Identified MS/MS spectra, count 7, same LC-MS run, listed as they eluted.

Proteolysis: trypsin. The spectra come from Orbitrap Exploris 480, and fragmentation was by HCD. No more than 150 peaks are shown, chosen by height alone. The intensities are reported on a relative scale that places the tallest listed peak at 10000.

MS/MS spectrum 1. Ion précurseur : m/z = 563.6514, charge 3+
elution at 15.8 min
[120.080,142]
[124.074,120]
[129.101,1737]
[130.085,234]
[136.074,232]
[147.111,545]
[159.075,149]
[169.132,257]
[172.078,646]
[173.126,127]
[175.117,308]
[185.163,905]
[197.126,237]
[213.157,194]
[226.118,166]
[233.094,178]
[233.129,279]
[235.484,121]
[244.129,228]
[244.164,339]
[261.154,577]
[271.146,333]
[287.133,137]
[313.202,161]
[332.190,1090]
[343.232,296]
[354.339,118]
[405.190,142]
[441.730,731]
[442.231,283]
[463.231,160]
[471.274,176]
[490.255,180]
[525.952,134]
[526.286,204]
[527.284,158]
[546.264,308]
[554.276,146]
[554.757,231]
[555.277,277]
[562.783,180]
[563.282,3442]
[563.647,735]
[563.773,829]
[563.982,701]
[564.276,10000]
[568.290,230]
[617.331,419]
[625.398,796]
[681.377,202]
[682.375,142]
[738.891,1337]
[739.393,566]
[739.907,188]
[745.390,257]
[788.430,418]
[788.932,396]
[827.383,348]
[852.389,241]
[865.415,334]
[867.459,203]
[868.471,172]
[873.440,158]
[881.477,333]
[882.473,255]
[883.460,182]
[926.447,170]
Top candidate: IVDKYEGMKPGKPVK, almost certain, 99%
Modified residues: none | Error: -0.4 ppm | Backbone bonds with an ion: 8 of 14
Peaks accounted for:
y1: 147.111
y3: 343.232
y6: 625.398
y6++: 313.202
y9++: 471.274
y11++: 617.331
y12++: 681.377
y13++: 738.891
y14++: 788.430
y14+++: 525.952
b2: 213.157
y1-H2O: 129.101
y1-NH3: 130.085
a2: 185.163
prec+++: 563.647
imm(Y): 136.074
y14+++ M+1: 526.286
prec+++ M+1: 563.982
y13++ M+1: 739.393
y14++ M+1: 788.932

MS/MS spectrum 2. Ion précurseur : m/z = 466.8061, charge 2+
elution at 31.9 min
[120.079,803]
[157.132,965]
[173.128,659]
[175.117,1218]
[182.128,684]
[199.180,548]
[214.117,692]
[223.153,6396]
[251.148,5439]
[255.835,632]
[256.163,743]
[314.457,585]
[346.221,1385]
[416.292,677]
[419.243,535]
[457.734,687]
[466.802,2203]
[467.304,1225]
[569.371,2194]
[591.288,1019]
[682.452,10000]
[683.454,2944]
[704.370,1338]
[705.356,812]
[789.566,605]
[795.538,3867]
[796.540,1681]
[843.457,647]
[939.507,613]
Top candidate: HLIAILPR, almost certain, 99%
Modified residues: none | Error: +1.0 ppm | Backbone bonds with an ion: 4 of 7
Peaks accounted for:
y1: 175.117
y5: 569.371
y6: 682.452
y7: 795.538
b2: 251.148
b3-H2O: 346.221
a2: 223.153
prec++: 466.802
prec++ M+1: 467.304
y6 M+1: 683.454
y7 M+1: 796.540

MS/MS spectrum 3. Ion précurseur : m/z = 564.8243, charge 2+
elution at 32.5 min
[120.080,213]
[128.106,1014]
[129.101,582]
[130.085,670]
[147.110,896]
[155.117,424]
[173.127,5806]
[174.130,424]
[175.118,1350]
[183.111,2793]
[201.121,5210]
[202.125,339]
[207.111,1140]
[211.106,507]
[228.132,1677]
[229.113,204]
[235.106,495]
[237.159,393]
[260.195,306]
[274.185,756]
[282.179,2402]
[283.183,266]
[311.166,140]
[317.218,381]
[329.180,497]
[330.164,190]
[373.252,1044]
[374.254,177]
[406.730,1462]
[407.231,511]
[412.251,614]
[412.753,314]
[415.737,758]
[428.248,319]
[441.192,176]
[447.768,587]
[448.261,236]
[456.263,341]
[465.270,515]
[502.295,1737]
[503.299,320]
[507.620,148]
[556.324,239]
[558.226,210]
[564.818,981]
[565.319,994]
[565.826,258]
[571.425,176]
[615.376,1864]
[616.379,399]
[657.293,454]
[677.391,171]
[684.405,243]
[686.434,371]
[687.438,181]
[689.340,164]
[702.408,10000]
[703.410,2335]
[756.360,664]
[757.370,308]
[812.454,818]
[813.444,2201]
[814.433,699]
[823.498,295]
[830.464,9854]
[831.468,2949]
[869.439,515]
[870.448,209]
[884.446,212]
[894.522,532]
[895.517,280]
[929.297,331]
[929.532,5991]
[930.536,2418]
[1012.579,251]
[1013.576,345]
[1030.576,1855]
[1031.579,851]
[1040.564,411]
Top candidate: SFAHDVVLLK, highly likely, 90%
Modified residues: none | Error: +0.1 ppm | Backbone bonds with an ion: 8 of 9
Peaks accounted for:
y1: 147.110
y2: 260.195
y6: 686.434
y7: 823.498
y7++: 412.251
y8: 894.522
y8++: 447.768
b2: 235.106
b5: 558.226
b6: 657.293
b7: 756.360
b8: 869.439
y1-H2O: 129.101
y1-NH3: 130.085
a2: 207.111
prec++: 564.818
imm(F): 120.080
y7++ M+1: 412.753
prec++ M+1: 565.319
y6 M+1: 687.438
b7 M+1: 757.370
b8 M+1: 870.448

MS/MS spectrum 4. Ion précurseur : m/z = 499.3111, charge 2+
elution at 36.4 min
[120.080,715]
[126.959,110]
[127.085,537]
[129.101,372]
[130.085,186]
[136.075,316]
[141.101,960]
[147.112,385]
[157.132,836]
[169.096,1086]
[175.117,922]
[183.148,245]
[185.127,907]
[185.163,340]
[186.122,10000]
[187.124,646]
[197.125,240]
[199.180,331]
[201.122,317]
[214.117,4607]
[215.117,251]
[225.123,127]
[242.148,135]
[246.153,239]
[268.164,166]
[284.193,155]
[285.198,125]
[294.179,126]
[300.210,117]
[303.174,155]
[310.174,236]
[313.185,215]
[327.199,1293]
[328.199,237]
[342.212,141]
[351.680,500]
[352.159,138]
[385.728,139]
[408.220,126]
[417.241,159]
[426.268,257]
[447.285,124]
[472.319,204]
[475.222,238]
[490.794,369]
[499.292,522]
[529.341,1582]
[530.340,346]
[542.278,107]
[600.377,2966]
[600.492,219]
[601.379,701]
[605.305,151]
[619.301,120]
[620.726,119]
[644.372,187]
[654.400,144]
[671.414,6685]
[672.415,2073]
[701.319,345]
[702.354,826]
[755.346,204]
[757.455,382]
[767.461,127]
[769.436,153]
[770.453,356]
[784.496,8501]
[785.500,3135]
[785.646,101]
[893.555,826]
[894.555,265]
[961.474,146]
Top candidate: NVIAAGLLAR, almost certain, 99%
Modified residues: none | Error: -0.4 ppm | Backbone bonds with an ion: 7 of 9
Peaks accounted for:
y1: 175.117
y2: 246.153
y4: 472.319
y5: 529.341
y6: 600.377
y7: 671.414
y8: 784.496
b2: 214.117
b3: 327.199
y3-NH3: 342.212
b3-NH3: 310.174
a2: 186.122
prec-NH3++: 490.794
int(IA-CO): 157.132
int(IA): 185.127
int(AGL): 242.148
int(VIA): 284.193
int(IAAG): 313.185
a2 M+1: 187.124
y5 M+1: 530.340
y6 M+1: 601.379
y7 M+1: 672.415
y8 M+1: 785.500

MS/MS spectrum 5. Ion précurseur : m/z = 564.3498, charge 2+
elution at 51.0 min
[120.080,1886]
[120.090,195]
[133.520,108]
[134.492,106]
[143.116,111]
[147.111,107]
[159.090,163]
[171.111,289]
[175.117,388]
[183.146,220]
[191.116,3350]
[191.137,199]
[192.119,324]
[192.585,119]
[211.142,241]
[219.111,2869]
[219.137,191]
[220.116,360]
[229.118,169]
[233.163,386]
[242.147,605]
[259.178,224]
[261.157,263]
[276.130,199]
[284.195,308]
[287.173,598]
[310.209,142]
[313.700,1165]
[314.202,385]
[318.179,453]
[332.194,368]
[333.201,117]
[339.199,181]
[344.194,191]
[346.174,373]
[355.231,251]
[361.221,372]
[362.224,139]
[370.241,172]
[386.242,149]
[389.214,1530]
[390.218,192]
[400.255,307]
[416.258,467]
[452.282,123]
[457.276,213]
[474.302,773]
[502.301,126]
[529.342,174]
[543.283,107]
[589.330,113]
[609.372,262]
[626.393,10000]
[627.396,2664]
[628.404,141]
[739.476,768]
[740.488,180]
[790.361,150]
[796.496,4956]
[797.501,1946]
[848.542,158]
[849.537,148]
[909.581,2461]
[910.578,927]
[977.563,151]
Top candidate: AFLGLPIGAIR, almost certain, 99%
Modified residues: none | Error: -1.1 ppm | Backbone bonds with an ion: 7 of 10
Peaks accounted for:
y1: 175.117
y4: 416.258
y5: 529.342
y6: 626.393
y6++: 313.700
y7: 739.476
y7++: 370.241
y8: 796.496
y9: 909.581
b2: 219.111
b3: 332.194
b4: 389.214
b5: 502.301
y6-NH3: 609.372
a2: 191.116
a4: 361.221
a5: 474.302
int(LG-CO): 143.116
int(LG): 171.111
int(LP-CO): 183.146
int(LP): 211.142
int(FL-CO): 233.163
int(IGA): 242.147
int(FL): 261.157
int(LGL): 284.195
int(FLG): 318.179
int(PIGA): 339.199
int(IGAI): 355.231
int(PIGAI): 452.282
imm(F): 120.080
a2 M+1: 192.119
b2 M+1: 220.116
y6++ M+1: 314.202
a4 M+1: 362.224
b4 M+1: 390.218
y6 M+1: 627.396
y6 M+2: 628.404
y8 M+1: 797.501
y9 M+1: 910.578

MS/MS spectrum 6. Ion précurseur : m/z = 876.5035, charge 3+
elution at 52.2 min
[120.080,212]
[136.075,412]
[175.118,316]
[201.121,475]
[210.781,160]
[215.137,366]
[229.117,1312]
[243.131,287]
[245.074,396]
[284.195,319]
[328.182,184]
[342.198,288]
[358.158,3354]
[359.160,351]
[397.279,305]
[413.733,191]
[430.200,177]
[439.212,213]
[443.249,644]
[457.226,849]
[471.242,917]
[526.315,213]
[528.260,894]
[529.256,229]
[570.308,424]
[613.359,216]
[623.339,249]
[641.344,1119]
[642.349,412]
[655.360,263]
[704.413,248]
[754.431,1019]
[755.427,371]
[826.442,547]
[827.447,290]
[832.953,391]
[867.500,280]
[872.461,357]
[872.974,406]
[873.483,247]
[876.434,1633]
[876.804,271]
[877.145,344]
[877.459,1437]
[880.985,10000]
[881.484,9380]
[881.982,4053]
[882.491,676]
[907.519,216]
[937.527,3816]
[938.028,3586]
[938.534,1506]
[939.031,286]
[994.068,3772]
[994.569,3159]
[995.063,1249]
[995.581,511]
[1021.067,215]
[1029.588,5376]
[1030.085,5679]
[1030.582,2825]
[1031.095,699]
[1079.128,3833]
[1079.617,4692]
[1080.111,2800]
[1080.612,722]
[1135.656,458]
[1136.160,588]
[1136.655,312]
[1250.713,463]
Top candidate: LDEIVALLPGAERPTILPLAGAQNR, highly likely, 90%
Modified residues: none | Error: +3.1 ppm | Backbone bonds with an ion: 10 of 24
Peaks accounted for:
y1: 175.118
y8: 826.442
y8++: 413.733
y12: 1250.713
y17++: 880.985
y18++: 937.527
y19++: 994.068
y20++: 1029.588
y21++: 1079.128
y22++: 1135.656
b2: 229.117
b3: 358.158
b4: 471.242
b5: 570.308
b6: 641.344
b7: 754.431
y17-NH3++: 872.461
y20-NH3++: 1021.067
b6-H2O: 623.339
a2: 201.121
a4: 443.249
int(TI): 215.137
int(EI): 243.131
int(DE): 245.074
int(IVA): 284.195
int(EIV): 342.198
int(IVAL): 397.279
int(DEIV): 457.226
b3 M+1: 359.160
b6 M+1: 642.349
b7 M+1: 755.427
y8 M+1: 827.447
y17++ M+1: 881.484
y17++ M+2: 881.982
y17++ M+3: 882.491
y18++ M+1: 938.028
y18++ M+2: 938.534
y18++ M+3: 939.031
y19++ M+1: 994.569
y19++ M+2: 995.063
y20++ M+1: 1030.085
y20++ M+2: 1030.582
y22++ M+1: 1136.160
y22++ M+2: 1136.655

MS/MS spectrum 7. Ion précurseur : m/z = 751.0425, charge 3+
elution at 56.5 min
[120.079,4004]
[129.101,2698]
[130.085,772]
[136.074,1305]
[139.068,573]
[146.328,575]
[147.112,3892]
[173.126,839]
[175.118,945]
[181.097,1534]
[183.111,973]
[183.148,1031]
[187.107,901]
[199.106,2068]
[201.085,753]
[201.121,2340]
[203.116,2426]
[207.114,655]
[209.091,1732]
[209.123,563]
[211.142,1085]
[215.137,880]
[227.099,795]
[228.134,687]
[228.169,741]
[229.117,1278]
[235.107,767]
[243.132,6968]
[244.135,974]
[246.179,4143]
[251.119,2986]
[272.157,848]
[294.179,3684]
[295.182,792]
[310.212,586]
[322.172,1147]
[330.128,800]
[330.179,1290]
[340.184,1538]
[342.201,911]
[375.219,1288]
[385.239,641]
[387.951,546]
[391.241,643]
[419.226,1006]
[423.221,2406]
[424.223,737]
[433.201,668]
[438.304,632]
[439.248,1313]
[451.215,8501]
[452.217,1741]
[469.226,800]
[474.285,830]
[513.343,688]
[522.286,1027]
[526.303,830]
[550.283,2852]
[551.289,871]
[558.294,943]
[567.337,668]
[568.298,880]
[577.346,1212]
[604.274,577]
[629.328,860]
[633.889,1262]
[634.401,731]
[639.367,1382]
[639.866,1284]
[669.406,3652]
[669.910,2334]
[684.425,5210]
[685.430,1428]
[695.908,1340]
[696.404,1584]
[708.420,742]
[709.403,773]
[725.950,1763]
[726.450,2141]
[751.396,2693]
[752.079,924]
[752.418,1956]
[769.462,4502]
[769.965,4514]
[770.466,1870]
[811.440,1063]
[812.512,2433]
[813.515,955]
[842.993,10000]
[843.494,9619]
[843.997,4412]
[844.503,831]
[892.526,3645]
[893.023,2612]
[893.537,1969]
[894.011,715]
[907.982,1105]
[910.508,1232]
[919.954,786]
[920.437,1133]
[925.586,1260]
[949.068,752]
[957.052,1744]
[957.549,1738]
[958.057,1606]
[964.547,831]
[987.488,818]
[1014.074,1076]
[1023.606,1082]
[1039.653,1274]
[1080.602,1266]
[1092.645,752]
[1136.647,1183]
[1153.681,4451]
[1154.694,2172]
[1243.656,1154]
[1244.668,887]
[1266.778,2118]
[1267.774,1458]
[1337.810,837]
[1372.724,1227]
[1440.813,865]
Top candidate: FMTAEEAVEYGLVDGILTHR, highly likely, 90%
Modified residues: none | Error: +2.9 ppm | Backbone bonds with an ion: 10 of 19
Peaks accounted for:
y1: 175.118
y3++: 207.114
y4: 526.303
y6: 696.404
y7: 811.440
y8: 910.508
y9: 1023.606
y10: 1080.602
y11: 1243.656
y12: 1372.724
a2: 251.119
imm(F): 120.079
imm(Y): 136.074
y11 M+1: 1244.668